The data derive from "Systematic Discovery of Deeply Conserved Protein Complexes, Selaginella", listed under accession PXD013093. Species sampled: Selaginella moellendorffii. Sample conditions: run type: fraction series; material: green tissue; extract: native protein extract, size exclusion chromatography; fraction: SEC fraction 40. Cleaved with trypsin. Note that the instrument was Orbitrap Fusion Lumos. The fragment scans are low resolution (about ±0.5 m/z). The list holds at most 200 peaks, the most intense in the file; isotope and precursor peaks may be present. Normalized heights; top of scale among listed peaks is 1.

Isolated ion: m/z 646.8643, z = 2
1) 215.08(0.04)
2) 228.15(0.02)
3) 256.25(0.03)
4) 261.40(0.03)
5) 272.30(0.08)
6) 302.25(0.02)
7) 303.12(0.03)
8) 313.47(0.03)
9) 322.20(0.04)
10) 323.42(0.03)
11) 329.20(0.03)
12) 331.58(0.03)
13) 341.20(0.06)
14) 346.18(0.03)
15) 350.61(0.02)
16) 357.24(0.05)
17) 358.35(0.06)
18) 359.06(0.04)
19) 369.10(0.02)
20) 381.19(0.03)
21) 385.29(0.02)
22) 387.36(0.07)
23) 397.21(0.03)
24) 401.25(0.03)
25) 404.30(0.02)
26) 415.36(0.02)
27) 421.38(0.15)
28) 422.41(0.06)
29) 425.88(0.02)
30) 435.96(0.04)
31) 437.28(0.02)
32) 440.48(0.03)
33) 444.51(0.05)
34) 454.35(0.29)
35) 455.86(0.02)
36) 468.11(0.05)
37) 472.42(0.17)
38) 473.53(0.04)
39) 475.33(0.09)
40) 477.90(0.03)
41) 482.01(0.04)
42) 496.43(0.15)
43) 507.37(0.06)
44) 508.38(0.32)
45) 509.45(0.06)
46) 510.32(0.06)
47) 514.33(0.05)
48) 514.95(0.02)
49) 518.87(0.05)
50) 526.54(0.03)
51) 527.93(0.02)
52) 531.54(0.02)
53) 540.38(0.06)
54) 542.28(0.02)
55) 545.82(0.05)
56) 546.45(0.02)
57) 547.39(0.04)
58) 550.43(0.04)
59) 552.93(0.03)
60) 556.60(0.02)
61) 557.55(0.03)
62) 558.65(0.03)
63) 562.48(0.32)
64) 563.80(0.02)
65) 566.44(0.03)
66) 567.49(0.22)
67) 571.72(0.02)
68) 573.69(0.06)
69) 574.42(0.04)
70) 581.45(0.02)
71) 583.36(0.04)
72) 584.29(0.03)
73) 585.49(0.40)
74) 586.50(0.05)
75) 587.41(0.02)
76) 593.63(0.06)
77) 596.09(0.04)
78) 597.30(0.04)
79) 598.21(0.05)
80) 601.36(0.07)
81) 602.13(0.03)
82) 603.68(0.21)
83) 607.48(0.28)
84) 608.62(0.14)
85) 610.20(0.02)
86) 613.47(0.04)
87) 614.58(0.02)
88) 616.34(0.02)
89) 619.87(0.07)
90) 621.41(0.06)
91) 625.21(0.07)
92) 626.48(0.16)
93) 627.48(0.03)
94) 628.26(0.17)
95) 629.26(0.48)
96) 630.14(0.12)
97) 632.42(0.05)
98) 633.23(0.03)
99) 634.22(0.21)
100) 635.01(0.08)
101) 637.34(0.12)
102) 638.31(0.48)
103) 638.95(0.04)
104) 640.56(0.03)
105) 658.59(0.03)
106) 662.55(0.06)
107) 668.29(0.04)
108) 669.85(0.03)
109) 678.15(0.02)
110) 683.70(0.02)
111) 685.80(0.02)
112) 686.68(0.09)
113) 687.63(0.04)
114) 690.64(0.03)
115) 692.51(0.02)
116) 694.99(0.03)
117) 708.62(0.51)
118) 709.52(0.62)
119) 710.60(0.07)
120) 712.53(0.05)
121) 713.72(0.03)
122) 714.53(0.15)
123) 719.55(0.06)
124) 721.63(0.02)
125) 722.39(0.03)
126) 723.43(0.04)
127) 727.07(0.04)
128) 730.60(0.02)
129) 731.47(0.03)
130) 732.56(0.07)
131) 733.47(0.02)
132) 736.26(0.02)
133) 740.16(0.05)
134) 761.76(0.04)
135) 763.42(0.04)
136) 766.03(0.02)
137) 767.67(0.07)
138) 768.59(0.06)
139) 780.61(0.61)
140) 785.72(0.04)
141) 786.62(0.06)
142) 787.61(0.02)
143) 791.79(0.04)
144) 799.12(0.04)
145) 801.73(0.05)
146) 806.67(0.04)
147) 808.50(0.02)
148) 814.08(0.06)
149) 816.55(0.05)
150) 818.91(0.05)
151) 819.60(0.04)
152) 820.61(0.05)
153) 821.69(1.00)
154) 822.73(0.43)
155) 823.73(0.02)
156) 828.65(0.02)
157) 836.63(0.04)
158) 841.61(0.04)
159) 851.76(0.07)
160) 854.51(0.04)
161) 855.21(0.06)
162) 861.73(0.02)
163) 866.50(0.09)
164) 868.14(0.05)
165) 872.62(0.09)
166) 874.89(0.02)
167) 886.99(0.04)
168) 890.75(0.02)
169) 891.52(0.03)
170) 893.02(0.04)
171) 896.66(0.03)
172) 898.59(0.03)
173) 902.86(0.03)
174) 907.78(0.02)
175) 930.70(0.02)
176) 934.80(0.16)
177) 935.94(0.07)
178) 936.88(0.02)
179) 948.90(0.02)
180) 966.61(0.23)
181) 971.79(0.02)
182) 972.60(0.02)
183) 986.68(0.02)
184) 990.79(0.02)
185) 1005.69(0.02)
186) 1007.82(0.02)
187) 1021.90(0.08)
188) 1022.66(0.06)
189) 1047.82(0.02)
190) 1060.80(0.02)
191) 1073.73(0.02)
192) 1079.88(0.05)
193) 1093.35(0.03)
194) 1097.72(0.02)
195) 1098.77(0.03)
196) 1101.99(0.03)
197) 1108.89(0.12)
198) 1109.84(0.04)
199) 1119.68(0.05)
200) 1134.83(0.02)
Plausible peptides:
1) SPSSIITVSVFR (confident)
Modifications: none; Formula: C58H97N15O18; Calculated monoisotopic mass: 1291.7136 Da; Matched intensity: 36%; Bonds covered: 9 of 11; Species: Selaginella moellendorffii
Ions assigned:
821.69 → y7
708.62 → y6
638.31 → p-18^2+
822.73 → y7 iso1
585.49 → b6
508.38 → y4
454.35 → b5-18
607.48 → y5
567.49 → b6-18
603.68 → y11^2+
472.42 → b5
934.80 → y8
421.38 → y3
608.62 → y5 iso1
1108.89 → y10
872.62 → b9
272.30 → b3
935.94 → y8 iso1
509.45 → y4 iso1
422.41 → y3 iso1
586.50 → b6 iso1
1109.84 → y10 iso1
473.53 → b5 iso1